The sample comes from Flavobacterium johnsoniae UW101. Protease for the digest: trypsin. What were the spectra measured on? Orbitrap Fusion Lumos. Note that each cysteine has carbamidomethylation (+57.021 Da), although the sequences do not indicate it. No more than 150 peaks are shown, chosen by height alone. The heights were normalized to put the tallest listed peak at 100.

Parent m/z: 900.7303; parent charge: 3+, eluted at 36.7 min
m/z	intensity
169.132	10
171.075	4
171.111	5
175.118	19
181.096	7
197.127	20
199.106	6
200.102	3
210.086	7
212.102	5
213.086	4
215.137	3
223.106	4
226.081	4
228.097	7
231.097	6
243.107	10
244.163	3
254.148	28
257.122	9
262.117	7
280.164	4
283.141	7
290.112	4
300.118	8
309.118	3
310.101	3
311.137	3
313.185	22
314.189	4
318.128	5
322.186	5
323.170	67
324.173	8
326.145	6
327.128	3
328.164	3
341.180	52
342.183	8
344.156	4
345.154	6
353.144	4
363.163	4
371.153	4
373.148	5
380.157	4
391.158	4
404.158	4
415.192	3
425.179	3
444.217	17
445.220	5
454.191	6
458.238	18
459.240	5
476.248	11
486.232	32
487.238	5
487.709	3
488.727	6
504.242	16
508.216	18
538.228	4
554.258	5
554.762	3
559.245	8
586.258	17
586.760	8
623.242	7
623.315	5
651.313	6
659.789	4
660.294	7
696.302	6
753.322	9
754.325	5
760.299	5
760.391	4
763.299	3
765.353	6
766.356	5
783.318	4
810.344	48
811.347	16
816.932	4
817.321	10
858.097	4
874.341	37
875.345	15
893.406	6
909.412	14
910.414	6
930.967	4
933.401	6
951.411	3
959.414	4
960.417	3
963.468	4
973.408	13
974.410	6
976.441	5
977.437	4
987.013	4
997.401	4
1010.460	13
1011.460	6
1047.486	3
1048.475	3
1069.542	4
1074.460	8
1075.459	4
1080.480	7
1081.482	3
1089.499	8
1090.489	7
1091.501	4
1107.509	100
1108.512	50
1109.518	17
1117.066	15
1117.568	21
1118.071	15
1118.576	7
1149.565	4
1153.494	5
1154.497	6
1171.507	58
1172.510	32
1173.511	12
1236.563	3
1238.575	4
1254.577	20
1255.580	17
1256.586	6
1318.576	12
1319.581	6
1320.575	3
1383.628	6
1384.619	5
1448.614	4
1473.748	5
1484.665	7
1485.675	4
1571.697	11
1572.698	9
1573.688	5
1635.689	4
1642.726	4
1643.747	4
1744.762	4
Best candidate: [+26.0157]-LGGSYFNQTASTEFPTVGGHDAM[+15.9949]DR, strong
Mods: an acetaldehyde adduct on the N-terminus and oxidation on M23
Precursor mass error: -8.6 ppm
Intensity explained: 78%
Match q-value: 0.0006
Protein match: Outer membrane protein beta-barrel domain-containing protein (Fjoh_1311, A5FKD0)
Residues: 34-58
Taxon: Flavobacterium johnsoniae
Measured neutral mass: 2699.169 Da
Peak identities:
1107.509: y11-CH4SO
323.170: b4-H2O
1171.507: y11
341.180: b4
1108.512: y11-CH4SO isotope
810.344: y8-CH4SO
874.341: y8
486.232: b5-H2O
1172.510: y11 isotope
254.148: b3
313.185: a4
1254.577: y12-CH4SO
197.127: b2
175.118: y1
508.216: y4
444.217: y4-CH4SO
586.258: y11 2+
1255.580: y12-CH4SO isotope
1109.518: y11-CH4SO 2nd isotope
811.347: y8-CH4SO isotope
504.242: b5
875.345: y8 isotope
909.412: y9-CH4SO
1010.460: y10-CH4SO
973.408: y9
1173.511: y11 2nd isotope
1318.576: y12
476.248: a5
1571.697: y15-CH4SO
243.107: int. NQ
169.132: a2
817.321: y7
1572.698: y15-CH4SO isotope
753.322: y7-CH4SO
586.760: y11 2+ isotope
1074.460: y10
300.118: int. STE-H2O
559.245: y5-CH4SO
342.183: b4 isotope
324.173: b4-H2O isotope
283.141: int. YF-CO
623.242: y5
1484.665: y14-CH4SO
210.086: y3-H2O 2+
262.117: int. FN
181.096: int. PT-H2O
660.294: y12 2+ isotope
1383.628: y13-CH4SO
1154.497: y11-H2O isotope
910.414: y9-CH4SO isotope
199.106: int. PT
651.313: b6
1256.586: y12-CH4SO 2nd isotope
696.302: y6-CH4SO
326.145: int. NQT-H2O
1319.581: y12 isotope
1011.460: y10-CH4SO isotope
765.353: b7
974.410: y9 isotope
231.097: int. TE
893.406: b8
623.315: a6
1153.494: y11-H2O
766.356: b7 isotope
760.299: y6
554.258: y11-CH4SO 2+
976.441: b9-H2O
487.238: b5-H2O isotope
318.128: int. STE
171.111: int. PT-CO
445.220: y4-CH4SO isotope
754.325: y7-CH4SO isotope
959.414: y18-H2O 2+
314.189: a4 isotope
659.789: y12 2+
1642.726: y16-CH4SO
1485.675: y14-CH4SO isotope
977.437: b9-H2O isotope
1075.459: y10 isotope
344.156: int. NQT
213.086: int. TE-H2O
1635.689: y15
1048.475: b10-NH3
415.192: int. NQTA
425.179: int. YFN
311.137: int. YF
554.762: y11-CH4SO 2+ isotope
1320.575: y12 2nd isotope
1047.486: b10-H2O